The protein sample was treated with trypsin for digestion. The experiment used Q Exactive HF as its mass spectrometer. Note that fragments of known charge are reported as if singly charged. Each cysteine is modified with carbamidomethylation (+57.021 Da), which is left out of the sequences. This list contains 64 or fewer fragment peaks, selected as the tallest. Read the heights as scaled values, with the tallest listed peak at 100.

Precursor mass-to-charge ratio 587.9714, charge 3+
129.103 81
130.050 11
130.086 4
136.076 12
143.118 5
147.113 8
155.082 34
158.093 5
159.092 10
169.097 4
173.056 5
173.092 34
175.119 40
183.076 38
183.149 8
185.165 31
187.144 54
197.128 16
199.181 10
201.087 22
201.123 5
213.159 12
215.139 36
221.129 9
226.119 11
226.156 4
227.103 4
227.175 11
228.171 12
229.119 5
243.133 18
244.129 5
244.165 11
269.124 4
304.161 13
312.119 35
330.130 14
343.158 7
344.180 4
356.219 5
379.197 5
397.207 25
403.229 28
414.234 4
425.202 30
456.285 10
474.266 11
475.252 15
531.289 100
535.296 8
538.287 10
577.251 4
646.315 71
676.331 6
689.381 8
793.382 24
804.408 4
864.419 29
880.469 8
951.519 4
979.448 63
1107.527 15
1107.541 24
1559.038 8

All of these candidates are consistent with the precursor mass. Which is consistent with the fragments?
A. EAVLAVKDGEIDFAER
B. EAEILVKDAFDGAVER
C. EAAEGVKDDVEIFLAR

EAEILVKDAFDGAVER, labeled B. b and y ions matched to peaks: 4 for A, 12 for B and 2 for C.

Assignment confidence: 99%
Matched peaks:
m/z 531.289: y5
m/z 646.315: y6
m/z 979.448: y9
m/z 175.119: y1
m/z 183.076: b2-H2O
m/z 215.139: int. EI-CO
m/z 312.119: b3-H2O
m/z 173.092: a2
m/z 185.165: int. LV-CO
m/z 425.202: b4-H2O
m/z 864.419: y8
m/z 403.229: y3
m/z 1107.541: y10
m/z 793.382: y7
m/z 201.087: b2
m/z 243.133: int. EI
m/z 330.130: b3
m/z 304.161: y2
m/z 213.159: int. LV
m/z 228.171: int. VK
m/z 227.175: int. IL
m/z 474.266: y4
m/z 538.287: b5-H2O
m/z 199.181: int. IL-CO
m/z 880.469: b8-H2O
m/z 343.158: int. DGAV
m/z 229.119: int. VE
m/z 356.219: int. EIL
m/z 158.093: y1-NH3
m/z 173.056: int. DG
m/z 201.123: int. VE-CO
m/z 244.129: int. KD
m/z 414.234: int. VKDA
m/z 951.519: b9-H2O